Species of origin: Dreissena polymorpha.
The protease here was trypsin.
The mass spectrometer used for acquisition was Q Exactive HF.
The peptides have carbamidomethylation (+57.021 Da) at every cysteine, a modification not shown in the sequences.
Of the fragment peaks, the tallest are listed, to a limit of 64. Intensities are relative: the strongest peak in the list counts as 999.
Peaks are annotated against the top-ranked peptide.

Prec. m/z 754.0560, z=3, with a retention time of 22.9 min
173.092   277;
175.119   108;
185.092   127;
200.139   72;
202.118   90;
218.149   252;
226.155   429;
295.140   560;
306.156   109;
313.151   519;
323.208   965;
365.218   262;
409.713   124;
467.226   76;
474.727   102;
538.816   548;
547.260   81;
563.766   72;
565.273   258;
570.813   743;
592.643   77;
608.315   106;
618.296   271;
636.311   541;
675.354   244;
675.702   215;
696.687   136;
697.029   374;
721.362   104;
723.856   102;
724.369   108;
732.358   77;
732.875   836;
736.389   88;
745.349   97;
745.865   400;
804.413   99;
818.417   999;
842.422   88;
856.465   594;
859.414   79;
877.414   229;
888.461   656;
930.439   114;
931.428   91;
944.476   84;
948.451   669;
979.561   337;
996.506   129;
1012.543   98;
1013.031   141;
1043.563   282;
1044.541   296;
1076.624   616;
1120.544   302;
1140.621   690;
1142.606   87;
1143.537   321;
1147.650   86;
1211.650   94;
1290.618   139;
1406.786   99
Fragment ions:
b(2)	173.09
y(1)	175.12
internal PSQ-H2O	295.14
internal PAH	306.16
internal PSQ	313.15
internal PPK	323.21
y(8)(2+)	409.71
b(5)-H2O	467.23
y(11)-CH4SO(2+)	538.82
internal PAHSTA	565.27
y(11)(2+)	570.81
internal PSQPAH	618.30
y(7)	721.36
y(16)(2+)	804.41
y(8)	818.42
y(18)-CH4SO(2+)	856.47
b(9)-H2O	859.41
b(9)	877.41
y(18)(2+)	888.46
y(10)-CH4SO	979.56
y(10)	1043.56
y(21)(2+)	1044.54
y(11)-CH4SO	1076.62
b(12)	1120.54
y(11)	1140.62
y(12)-CH4SO	1147.65
y(12)	1211.65
Proposed peptide: TAPSQPAHSTAAPPKPTGM[Oxidation]GAIR (prob. 90%)
Chemical formula: C96H158N30O31S
Precursor error: +1.4 ppm
Matched intensity: 59%
Backbone bonds with an ion: 10 of 22
Protein: PDZ and LIM domain protein Zasp (DPMN_030916, A0A9D4RGT9)
Organism: Dreissena polymorpha
Order not shown by the fragments: T1-A2, P3-Q5, P6-A7, H8-S9, T10-A11, P14-K15, T17-I22